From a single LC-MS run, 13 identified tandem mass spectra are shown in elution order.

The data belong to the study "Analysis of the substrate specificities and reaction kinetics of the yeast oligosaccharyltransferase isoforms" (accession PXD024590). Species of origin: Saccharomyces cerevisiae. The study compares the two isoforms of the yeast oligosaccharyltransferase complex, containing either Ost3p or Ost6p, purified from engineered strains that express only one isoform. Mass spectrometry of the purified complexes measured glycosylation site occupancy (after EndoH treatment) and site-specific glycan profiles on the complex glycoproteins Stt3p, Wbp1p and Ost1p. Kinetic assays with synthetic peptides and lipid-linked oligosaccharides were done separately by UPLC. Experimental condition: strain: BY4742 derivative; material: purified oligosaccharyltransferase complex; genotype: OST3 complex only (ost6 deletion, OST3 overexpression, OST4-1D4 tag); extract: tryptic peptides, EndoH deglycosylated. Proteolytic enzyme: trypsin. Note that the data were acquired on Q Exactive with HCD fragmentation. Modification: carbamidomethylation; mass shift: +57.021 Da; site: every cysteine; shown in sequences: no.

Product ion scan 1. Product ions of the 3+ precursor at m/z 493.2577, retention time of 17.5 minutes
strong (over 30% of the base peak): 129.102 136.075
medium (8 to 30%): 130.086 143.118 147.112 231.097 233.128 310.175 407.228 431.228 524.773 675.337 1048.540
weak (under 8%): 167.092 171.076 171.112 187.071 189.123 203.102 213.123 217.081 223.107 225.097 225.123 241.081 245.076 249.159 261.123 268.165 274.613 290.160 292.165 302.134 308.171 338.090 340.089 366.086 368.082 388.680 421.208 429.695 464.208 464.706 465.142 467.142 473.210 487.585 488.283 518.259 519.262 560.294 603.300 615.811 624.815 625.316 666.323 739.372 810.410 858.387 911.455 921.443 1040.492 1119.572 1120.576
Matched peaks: y1 = 147.112, y2 = 310.175, y8 = 1048.540, y8++ = 524.773, y9 = 1119.572, y9++ = 560.294, y10++ = 624.815, y11++ = 675.337, y1-H2O = 129.102, y1-NH3 = 130.086, y2-H2O = 292.165, y3-H2O = 421.208, y10-H2O++ = 615.811, b2-NH3 = 213.123, prec-NH3+++ = 487.585, internal TE-CO = 203.102, internal DE-CO = 217.081, internal TE = 231.097, internal DE = 245.076, internal TEA = 302.134, internal PQLRDE = 739.372, imm. Y = 136.075, y10++ iso1 = 625.316, y9 iso1 = 1120.576
Call: KTEAPQLRDEYK
ID confidence: 0.99
PTMs: none
Calculated mass: 1476.7573 Da
Observed mass: 1476.751 Da
Order not shown by the fragments: P5-E10

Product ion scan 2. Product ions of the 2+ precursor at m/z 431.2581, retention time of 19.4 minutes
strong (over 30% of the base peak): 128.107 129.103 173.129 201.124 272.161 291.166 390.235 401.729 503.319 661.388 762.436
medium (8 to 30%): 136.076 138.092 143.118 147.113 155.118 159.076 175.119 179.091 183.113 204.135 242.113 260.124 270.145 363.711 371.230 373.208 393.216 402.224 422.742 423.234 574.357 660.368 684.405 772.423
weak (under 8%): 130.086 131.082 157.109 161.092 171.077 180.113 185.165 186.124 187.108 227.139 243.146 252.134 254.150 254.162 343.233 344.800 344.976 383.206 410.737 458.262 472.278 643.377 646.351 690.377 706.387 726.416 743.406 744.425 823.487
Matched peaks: y1 = 147.113, y2 = 204.135, y3 = 291.166, y4 = 390.235, y5 = 503.319, y6 = 574.357, y7 = 661.388, y8 = 762.436, b2 = 201.124, b5 = 472.278, y1-H2O = 129.103, y1-NH3 = 130.086, y2-H2O = 186.124, y2-NH3 = 187.108, y4-NH3 = 373.208, y7-H2O = 643.377, y8-H2O = 744.425, b2-H2O = 183.113, b3-H2O = 270.145, a2 = 173.129, prec-NH3++ = 422.742, internal SA-CO = 131.082, internal SA = 159.076, internal TSA-H2O = 242.113, internal SAL-H2O = 254.150, internal TSA = 260.124, internal SAL = 272.161, internal SALV = 371.230
Call: VTSALVSGK
ID confidence: 0.99
PTMs: none
Calculated mass: 860.4967 Da
Observed mass: 860.502 Da
Order not shown by the fragments: none

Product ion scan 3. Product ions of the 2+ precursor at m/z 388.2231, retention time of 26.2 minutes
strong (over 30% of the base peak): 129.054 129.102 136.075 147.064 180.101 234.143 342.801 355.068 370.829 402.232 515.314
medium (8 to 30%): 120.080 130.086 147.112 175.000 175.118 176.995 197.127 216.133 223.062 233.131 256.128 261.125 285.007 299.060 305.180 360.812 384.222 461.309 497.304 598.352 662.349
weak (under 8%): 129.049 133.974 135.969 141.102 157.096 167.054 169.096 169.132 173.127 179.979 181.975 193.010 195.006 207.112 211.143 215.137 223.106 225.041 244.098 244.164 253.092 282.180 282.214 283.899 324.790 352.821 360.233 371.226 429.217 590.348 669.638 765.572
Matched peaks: y1 = 147.112, y2 = 234.143, y3 = 305.180, y4 = 402.232, y5 = 515.314, y6 = 662.349, b2 = 261.125, y1-H2O = 129.102, y1-NH3 = 130.086, y2-H2O = 216.133, y4-H2O = 384.222, y5-H2O = 497.304, y6-CH4SO = 598.352, b2-CH4SO = 197.127, a2 = 233.131, internal PAS = 256.128, internal IPA = 282.180, internal M(ox)IPA = 429.217
Call: IM(ox)IPASK
ID confidence: 0.99
PTMs: oxidation on M2
Calculated mass: 774.4310 Da
Observed mass: 774.432 Da
Order not shown by the fragments: none

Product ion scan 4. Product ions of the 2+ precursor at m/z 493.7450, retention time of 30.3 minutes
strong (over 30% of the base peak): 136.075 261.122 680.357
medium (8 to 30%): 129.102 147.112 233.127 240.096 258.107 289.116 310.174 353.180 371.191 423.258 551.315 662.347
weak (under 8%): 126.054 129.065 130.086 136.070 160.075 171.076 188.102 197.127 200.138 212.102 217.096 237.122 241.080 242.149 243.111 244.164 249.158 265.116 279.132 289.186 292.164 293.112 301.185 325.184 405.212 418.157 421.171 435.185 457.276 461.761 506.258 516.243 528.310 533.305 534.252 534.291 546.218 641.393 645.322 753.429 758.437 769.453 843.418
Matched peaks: y1 = 147.112, y2 = 310.174, y3 = 423.258, y4 = 551.315, y5 = 680.357, y6 = 843.418, y1-H2O = 129.102, y1-NH3 = 130.086, y2-H2O = 292.164, y4-H2O = 533.305, y4-NH3 = 534.291, y5-H2O = 662.347, b2-H2O = 289.116, b3-H2O = 418.157, b4-H2O = 546.218, a2 = 279.132, internal EQ-H2O = 240.096, internal QL = 242.149, internal EQ = 258.107, internal YE-CO = 265.116, internal YE = 293.112, internal EQL-H2O = 353.180, internal EQL = 371.191, internal QLY = 405.212, internal YEQ = 421.171, internal YEQL = 534.252, imm. Y = 136.075
Call: (ac)-TYEQLYK
ID confidence: 0.99
PTMs: acetylation on the N-terminus
Calculated mass: 985.4757 Da
Observed mass: 985.475 Da
Order not shown by the fragments: none
Probably mixed in: NTQLAGVGPK, 2+, precursor 492.78. Ions: y2 = 244.164, y3 = 301.185, y5 = 457.276, y6 = 528.310, y7 = 641.393, y8 = 769.453

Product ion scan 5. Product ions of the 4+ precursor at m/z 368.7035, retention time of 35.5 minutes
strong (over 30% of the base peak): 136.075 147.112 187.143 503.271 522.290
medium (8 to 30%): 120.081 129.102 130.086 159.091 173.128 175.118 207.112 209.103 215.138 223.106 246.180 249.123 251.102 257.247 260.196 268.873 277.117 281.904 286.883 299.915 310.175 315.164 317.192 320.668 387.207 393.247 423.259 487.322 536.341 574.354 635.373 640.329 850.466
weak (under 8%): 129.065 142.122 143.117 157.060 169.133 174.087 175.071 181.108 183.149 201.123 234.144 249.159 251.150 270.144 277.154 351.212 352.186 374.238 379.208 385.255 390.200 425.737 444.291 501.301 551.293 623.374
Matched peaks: y1 = 175.118, y3 = 317.192, y4 = 503.271, y5 = 640.329, y5++ = 320.668, y7 = 850.466, y7++ = 425.737, y10+++ = 387.207, b2 = 129.065, imm. W = 159.091
Call: AGALHATPLHWAAR
ID confidence: 0.99
PTMs: none
Calculated mass: 1470.7844 Da
Observed mass: 1470.785 Da
Order not shown by the fragments: A1-G2, A3-L4, H5-T7, P8-L9

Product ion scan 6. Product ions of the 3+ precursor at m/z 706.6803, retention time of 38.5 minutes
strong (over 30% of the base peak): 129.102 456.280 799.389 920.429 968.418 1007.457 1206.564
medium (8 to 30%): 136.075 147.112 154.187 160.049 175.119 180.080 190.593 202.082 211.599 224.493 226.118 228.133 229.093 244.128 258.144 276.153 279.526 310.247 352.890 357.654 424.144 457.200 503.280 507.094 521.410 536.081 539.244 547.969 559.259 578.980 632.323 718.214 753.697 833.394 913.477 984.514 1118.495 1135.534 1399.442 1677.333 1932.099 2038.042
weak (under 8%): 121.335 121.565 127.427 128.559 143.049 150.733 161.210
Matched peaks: y1 = 147.112, y2 = 276.153, y4 = 503.280, y5 = 632.323, y7 = 833.394, y8 = 920.429, y9 = 1007.457, y11 = 1206.564, b2 = 244.128, b4 = 456.280, b7 = 799.389, y1-H2O = 129.102, y2-H2O = 258.144, y10-NH3 = 1118.495, y10-H2O++ = 559.259, b2-H2O = 226.118, internal SN = 202.082, internal NL = 228.133, internal NN = 229.093, internal LDNN = 457.200
Call: DKVLDNNLAQSSSNENLEK
ID confidence: 0.99
PTMs: none
Calculated mass: 2117.0237 Da
Observed mass: 2117.019 Da
Order not shown by the fragments: D1-K2, V3-L4, D5-N7, A9-Q10, S13-N14, N16-L17

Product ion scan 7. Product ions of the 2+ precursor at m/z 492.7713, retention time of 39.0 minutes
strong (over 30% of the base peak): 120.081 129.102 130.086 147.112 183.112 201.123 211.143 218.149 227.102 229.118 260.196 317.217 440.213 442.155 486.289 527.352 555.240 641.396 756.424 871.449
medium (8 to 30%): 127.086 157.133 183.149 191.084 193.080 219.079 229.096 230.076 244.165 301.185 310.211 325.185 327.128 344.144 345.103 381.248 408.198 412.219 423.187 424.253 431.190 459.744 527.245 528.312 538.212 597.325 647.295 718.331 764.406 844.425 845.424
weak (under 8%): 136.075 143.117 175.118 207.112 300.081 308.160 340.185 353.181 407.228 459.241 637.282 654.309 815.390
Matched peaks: y1 = 147.112, y2 = 218.149, y3 = 317.217, y5 = 527.352, y6 = 641.396, y7 = 756.424, y8 = 871.449, b2 = 229.118, b3 = 344.144, b5 = 555.240, y1-H2O = 129.102, y1-NH3 = 130.086, b5-NH3 = 538.212, a2 = 201.123, a5 = 527.245, internal PL-CO = 183.149, internal PL = 211.143, internal DN = 230.076, internal PLV = 310.211, internal NPL = 325.185, internal DNP = 327.128, internal DDN = 345.103, internal PLVA = 381.248, internal NPLV = 424.253, internal DNPL = 440.213, internal DDNP = 442.155
Call: LDDNPLVAK
ID confidence: 0.99
PTMs: none
Calculated mass: 983.5288 Da
Observed mass: 983.528 Da
Order not shown by the fragments: none

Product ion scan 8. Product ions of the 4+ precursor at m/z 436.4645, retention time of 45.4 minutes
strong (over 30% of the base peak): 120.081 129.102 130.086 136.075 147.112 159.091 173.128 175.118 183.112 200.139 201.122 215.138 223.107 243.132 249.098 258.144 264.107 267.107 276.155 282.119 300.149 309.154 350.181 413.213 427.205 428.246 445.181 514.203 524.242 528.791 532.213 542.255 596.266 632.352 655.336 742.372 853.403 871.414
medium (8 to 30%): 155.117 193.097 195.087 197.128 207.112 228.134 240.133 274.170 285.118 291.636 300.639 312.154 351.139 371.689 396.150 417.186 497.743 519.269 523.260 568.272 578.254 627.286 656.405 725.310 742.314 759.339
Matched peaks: y1 = 147.112, y2 = 276.155, y3 = 413.213, y3++ = 207.112, y4 = 542.255, y5 = 655.336, y6 = 742.372, y6++ = 371.689, y7 = 871.414, b3 = 282.119, b4 = 445.181, b5 = 532.213, b7 = 759.339, y1-H2O = 129.102, y1-NH3 = 130.086, y2-H2O = 258.144, y4-H2O = 524.242, y7-H2O = 853.403, y7-H2O++ = 427.205, b3-H2O = 264.107, b5-H2O = 514.203, b6-H2O = 627.286, b7-NH3 = 742.314, a4 = 417.186, internal SI-CO = 173.128, internal SI-H2O = 183.112, internal GH = 195.087, internal IN-CO = 200.139, internal SI = 201.122, internal LE-CO = 215.138, internal IN = 228.134, internal LE = 243.132, internal EH-H2O = 249.098, internal EH = 267.107, internal EHE = 396.150, internal SINL = 428.246, imm. Y = 136.075
Call: SGHYSINLESLEHEK
ID confidence: 0.99
PTMs: none
Calculated mass: 1741.8271 Da
Observed mass: 1741.829 Da
Order not shown by the fragments: S1-H3, I6-N7

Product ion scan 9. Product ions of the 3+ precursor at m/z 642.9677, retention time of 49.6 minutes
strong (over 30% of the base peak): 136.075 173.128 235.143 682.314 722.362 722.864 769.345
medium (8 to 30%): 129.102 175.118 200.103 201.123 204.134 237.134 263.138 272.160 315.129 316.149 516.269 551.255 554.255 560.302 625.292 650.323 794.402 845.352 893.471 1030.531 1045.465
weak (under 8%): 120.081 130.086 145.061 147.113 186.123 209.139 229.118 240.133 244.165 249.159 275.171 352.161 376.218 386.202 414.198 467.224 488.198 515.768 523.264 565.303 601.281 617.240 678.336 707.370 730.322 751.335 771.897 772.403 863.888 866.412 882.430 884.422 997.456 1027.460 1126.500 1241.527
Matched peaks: y1 = 175.118, y3 = 467.224, y4 = 554.255, y5 = 625.292, y6 = 682.314, y7 = 769.345, y8 = 882.430, y9 = 997.456, y10 = 1126.500, y11 = 1241.527, y15++ = 863.888, b2 = 201.123, b3 = 316.149, b9 = 1045.465, y7-H2O = 751.335, b9-H2O = 1027.460, a2 = 173.128, internal SG = 145.061, internal LD = 229.118, internal KDED = 488.198, imm. Y = 136.075
Call: SLDLEKDEDISGASYER
ID confidence: 0.99
PTMs: none
Calculated mass: 1925.8854 Da
Observed mass: 1925.881 Da
Order not shown by the fragments: S1-L2, L4-K6, Y15-E16

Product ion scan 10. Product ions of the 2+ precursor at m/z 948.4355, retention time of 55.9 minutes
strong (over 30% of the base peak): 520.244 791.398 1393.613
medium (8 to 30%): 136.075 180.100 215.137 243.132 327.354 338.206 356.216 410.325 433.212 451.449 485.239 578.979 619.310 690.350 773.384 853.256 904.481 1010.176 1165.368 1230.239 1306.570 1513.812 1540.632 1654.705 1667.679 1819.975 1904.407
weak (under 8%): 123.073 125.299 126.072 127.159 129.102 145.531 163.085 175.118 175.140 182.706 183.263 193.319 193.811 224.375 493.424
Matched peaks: y1 = 175.118, y4 = 433.212, y5 = 520.244, y6 = 619.310, y7 = 690.350, y8 = 791.398, y9 = 904.481, y13 = 1306.570, y14 = 1393.613, y15 = 1540.632, b2 = 243.132, b3 = 356.216, y8-H2O = 773.384, b3-H2O = 338.206, b4-H2O = 485.239, a2 = 215.137
Call: ELLM(ox)SDDGDITAVSSGNR
ID confidence: 0.99
PTMs: oxidation on M4
Calculated mass: 1894.8578 Da
Observed mass: 1894.856 Da
Order not shown by the fragments: E1-L2, D6-D9, S15-N17

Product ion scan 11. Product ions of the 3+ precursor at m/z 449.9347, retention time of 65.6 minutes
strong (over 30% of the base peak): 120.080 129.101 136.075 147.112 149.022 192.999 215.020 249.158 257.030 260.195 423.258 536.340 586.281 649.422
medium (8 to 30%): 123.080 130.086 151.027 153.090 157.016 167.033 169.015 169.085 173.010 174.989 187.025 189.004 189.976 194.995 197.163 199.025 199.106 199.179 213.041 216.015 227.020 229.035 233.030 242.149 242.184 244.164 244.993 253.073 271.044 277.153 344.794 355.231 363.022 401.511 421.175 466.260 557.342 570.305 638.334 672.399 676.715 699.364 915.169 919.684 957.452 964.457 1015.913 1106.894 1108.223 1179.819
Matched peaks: y1 = 147.112, y2 = 260.195, y3 = 423.258, y4 = 536.340, y5 = 649.422, b2 = 242.184, b5 = 586.281, b6 = 699.364, y1-H2O = 129.101, y1-NH3 = 130.086, imm. Y = 136.075
Call: KIDNDLIIYLK
ID confidence: 0.99
PTMs: none
Calculated mass: 1346.7810 Da
Observed mass: 1346.782 Da
Order not shown by the fragments: K1-I2, D3-D5

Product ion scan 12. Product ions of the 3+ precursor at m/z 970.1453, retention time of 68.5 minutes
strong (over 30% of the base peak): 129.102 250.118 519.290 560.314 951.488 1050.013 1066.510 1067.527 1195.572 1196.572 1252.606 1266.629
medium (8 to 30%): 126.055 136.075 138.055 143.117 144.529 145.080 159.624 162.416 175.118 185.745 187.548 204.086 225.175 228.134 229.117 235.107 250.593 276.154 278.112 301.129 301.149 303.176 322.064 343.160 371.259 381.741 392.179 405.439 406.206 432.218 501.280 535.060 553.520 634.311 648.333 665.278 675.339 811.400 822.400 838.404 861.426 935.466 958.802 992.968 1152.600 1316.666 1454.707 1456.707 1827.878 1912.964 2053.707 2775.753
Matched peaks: y1 = 175.118, y2 = 303.176, y3 = 432.218, y4 = 560.314, y5 = 675.339, y6 = 838.404, y7 = 951.488, y8 = 1066.510, y16++ = 935.466, y17++ = 992.968, y20++ = 1195.572, b2 = 278.112, b3 = 406.206, b4 = 519.290, b5 = 648.333, b6 = 811.400, b9 = 1152.600, b10 = 1266.629, b12 = 1454.707, b4-H2O = 501.280, a2 = 250.118, internal IN = 228.134, internal LD = 229.117, internal DIN = 343.160, internal YLD = 392.179, imm. Y = 136.075
Call: NYKLEYLDINSTSTTVDLYDKEQR
ID confidence: 0.99
PTMs: none
Calculated mass: 2907.4138 Da
Observed mass: 2907.414 Da
Order not shown by the fragments: N1-Y2, S11-T12, S13-V16

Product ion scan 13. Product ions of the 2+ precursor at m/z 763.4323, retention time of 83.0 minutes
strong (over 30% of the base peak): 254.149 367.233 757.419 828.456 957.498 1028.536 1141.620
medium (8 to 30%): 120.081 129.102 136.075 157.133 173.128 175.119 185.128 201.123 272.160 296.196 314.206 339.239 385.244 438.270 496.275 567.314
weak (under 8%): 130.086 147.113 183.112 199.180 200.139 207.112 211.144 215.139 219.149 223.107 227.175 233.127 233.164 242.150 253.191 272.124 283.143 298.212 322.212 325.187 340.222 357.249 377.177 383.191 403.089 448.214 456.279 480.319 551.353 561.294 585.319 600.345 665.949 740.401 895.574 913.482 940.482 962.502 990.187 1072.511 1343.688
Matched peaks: y1 = 175.119, y3 = 377.177, y4 = 448.214, y5 = 561.294, y7 = 757.419, y8 = 828.456, y9 = 957.498, y10 = 1028.536, y11 = 1141.620, b2 = 185.128, b3 = 272.160, b4 = 385.244, b3-H2O = 254.149, b4-H2O = 367.233, b5-H2O = 480.319, b6-H2O = 551.353, a2 = 157.133, a4 = 357.249, internal LS-CO = 173.128, internal LS-H2O = 183.112, internal IL-CO = 199.180, internal LS = 201.123, internal IL = 227.175, internal AEA = 272.124, internal LSI-H2O = 296.196, internal ILA = 298.212, internal LSI = 314.206
Call: ALSILAEAPVLASDR
ID confidence: 0.99
PTMs: none
Calculated mass: 1524.8512 Da
Observed mass: 1524.850 Da
Order not shown by the fragments: A1-L2, P9-V10, S13-D14